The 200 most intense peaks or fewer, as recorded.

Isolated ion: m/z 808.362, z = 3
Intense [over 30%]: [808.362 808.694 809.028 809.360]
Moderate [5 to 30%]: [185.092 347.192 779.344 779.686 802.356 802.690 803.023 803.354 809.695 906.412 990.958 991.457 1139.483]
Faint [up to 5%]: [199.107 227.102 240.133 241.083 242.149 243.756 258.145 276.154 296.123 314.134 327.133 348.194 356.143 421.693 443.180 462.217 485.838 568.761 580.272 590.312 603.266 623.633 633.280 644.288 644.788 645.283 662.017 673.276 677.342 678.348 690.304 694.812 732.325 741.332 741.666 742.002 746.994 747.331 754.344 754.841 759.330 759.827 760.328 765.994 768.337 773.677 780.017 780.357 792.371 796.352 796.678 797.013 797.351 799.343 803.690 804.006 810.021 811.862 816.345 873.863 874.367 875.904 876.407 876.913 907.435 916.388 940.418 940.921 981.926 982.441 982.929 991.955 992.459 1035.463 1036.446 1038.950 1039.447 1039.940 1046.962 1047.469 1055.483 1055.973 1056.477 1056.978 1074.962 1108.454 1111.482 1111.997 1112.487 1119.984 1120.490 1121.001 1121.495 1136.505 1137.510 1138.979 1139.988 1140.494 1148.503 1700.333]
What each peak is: 276.154 y2 +EK, 347.192 y3 +A, 462.217 y4 +D, 590.312 y5 +K, 677.342 y6 +S, 792.371 y7 +D, 906.412 y8 +N, 1035.463 y9 +E, 1136.505 y10 +T, 568.761 y10++, 633.280 y11++ +E, 690.304 y12++ +N, 754.344 y13++ +K, 811.862 y14++ +D, 875.904 y15++ +K, 940.418 y16++ +E, 990.958 y17++ +T, 1055.483 y18++ +E, 1119.984 y19++ +E, 746.994 y19+++, 779.344 y20+++ +P, 185.092 b2 +SP, 314.134 b3 +E, 443.180 b4 +E, 673.276 b6 +TE, 916.388 b8 +KD, 644.288 b11++ +KNE, 694.812 b12++ +T, 759.330 b13++ +E, 816.345 b14++ +N, 873.863 b15++ +D, 1038.950 b18++ +SKD, 1138.979 b20++ +AE, 258.145 y2-H2O, 982.441 y17-NH3++, 1046.962 y18-NH3++, 1111.482 y19-NH3++, 296.123 b3-H2O, 802.356 prec-H2O+++, 808.362 prec+++, 199.107 PE-CO internal, 227.102 PE internal, 356.143 PEE internal, 348.194 y3 isotope, 644.788 b11++ isotope, 678.348 y6 isotope, 754.841 y13++ isotope, 759.827 b13++ isotope, 760.328 b13++ 2nd isotope, 779.686 y20+++ isotope, 780.017 y20+++ 2nd isotope, 780.357 y20+++ 3rd isotope, 802.690 prec-H2O+++ isotope, 803.023 prec-H2O+++ 2nd isotope, 803.354 prec-H2O+++ 3rd isotope, 808.694 prec+++ isotope, 809.028 prec+++ 2nd isotope, 809.360 prec+++ 3rd isotope, 874.367 b15++ isotope, 876.407 y15++ isotope, 876.913 y15++ 2nd isotope, 940.921 y16++ isotope, 991.457 y17++ isotope, 991.955 y17++ 2nd isotope, 992.459 y17++ 3rd isotope, 1039.447 b18++ isotope, 1039.940 b18++ 2nd isotope, 1047.469 y18-NH3++ isotope, 1137.510 y10 isotope, 1139.483 b20++ isotope, 1139.988 b20++ 2nd isotope, 1140.494 b20++ 3rd isotope
Likeliest peptide: SPEETEKDKNETENDSKDAEK
Confidence in the match: 0.99
Not ruled out: n/a
Mods: none
Formula: C96H155N27O46
Cleavages seen: 20 of 20
From protein: Nucleosome-remodeling factor subunit BPTF (BPTF, Q12830)
Protein's organism: Homo sapiens
Neutral mass: 2422.064 Da

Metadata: Organism: Homo sapiens. Cleavage enzyme: trypsin. MS2 fragmentation method: HCD.